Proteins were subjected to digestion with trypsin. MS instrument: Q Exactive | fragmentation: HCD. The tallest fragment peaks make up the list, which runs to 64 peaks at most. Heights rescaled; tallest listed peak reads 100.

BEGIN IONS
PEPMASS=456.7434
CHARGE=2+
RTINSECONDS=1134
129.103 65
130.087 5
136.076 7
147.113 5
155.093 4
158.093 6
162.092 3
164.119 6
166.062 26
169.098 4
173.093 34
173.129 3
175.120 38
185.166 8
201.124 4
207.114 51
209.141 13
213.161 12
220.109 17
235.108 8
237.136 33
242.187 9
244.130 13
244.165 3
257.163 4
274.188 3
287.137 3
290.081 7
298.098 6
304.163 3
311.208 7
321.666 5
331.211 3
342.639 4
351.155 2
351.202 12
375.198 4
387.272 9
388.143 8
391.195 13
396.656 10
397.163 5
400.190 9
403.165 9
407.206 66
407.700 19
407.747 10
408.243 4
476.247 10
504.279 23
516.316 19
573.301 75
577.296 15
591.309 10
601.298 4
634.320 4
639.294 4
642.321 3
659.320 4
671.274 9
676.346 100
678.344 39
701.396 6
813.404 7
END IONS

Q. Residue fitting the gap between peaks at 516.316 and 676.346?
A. The separation is 160.030, consistent with cysteine (C) with carbamidomethylation at residue mass 160.031.

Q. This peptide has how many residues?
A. Its length is 7 residues.

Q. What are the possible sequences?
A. {"VHC[+57.0215]Q[+0.9840]LVR": 0.99}

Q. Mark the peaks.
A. {"175.120": "y_1", "274.188": "y_2", "387.272": "y_3", "516.316": "y_4", "676.346": "y_5", "813.404": "y_6", "407.206": "y_6²⁺", "237.136": "b_2", "397.163": "b_3", "639.294": "b_5", "158.093": "y_1-NH3", "257.163": "y_2-NH3", "659.320": "y_5-NH3", "209.141": "a_2", "403.165": "int(C[+57.0215]Q[+0.9840]L)"}